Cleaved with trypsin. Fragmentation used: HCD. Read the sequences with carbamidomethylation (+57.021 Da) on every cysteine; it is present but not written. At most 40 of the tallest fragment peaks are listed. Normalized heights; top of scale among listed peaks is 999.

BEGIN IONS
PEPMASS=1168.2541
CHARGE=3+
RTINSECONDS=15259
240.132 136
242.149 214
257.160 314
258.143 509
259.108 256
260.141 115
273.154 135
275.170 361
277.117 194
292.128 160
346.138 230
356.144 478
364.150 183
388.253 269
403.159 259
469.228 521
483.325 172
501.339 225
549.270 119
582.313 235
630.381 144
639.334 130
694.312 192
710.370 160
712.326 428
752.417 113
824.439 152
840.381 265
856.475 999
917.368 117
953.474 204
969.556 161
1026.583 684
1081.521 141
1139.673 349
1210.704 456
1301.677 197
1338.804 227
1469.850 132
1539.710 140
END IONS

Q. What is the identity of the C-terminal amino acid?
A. Residue: lysine (K).

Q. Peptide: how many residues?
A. The peptide is 30 residues long.

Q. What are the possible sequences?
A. (+42.01)-SFSGKYQLQSQENFEAFMKAIGLPEELIQK
How sure: 99%

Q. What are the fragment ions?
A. y(2) +QK at 275.170; y(3) +I at 388.253; y(4) +L at 501.339; y(5) +E at 630.381; y(7) +PE at 856.475; y(8) +L at 969.556; y(9) +G at 1026.583; y(10) +I at 1139.673; y(11) +A at 1210.704; y(12) +K at 1338.804; y(13) +M at 1469.850; b(2) +(+42.01)-SF at 277.117; b(3) +S at 364.150; b(5) +GK at 549.270; b(6) +Y at 712.326; b(7) +Q at 840.381; b(8) +L at 953.474; b(9) +Q at 1081.521; b(13) at 1539.710; y(2)-H2O at 257.160; y(2)-NH3 at 258.143; y(4)-H2O at 483.325; b(2)-H2O at 259.108; b(3)-H2O at 346.138; b(4)-H2O at 403.159; b(6)-H2O at 694.312; internal QL at 242.149; internal MK at 260.141; internal SGK at 273.154; internal YQ at 292.128; internal PEE at 356.144; internal LPEE at 469.228; internal PEELI at 582.313; internal PEELIQ at 710.370

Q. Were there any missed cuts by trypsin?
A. The enzyme failed to cut after K5 and K19, giving a count of 2.

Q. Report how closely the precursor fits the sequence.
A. m/z (calc) = 1168.2569; error = -2.4 ppm.

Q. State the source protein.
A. Fatty acid-binding protein, liver (FABP1, P07148), residues 2 to 31.

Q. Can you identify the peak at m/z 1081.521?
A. Ion: b(9). m/z: 1081.521. Corresponds to the first 9 residues (SFSGKYQLQ), charge 1+.